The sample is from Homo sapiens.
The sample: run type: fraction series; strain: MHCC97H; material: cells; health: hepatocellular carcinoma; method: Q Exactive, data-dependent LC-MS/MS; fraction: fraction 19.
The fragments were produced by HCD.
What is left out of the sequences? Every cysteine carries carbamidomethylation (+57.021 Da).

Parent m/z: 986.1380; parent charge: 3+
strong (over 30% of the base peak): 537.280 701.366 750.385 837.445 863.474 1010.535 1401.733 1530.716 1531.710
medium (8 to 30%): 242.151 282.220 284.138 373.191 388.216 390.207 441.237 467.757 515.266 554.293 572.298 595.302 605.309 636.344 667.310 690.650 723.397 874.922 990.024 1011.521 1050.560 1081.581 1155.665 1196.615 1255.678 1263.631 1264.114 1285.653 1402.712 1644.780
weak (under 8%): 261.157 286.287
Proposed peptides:
1) (ac)-M(ox)LIVADGANPWSISSCDAFLNVFQSR [0.90]
Theoretical neutral mass: 2955.3895 Da; Precursor mass error: +0.9 ppm; Share of listed intensity explained: 39%; Organism: Homo sapiens
What each peak is:
390.21  y3
537.28  y4
636.34  y5
701.37  b6
750.39  y6
863.47  y7
1010.54  y8
1081.58  y9
1196.62  y10
1530.72  y13
1531.71  y13 13C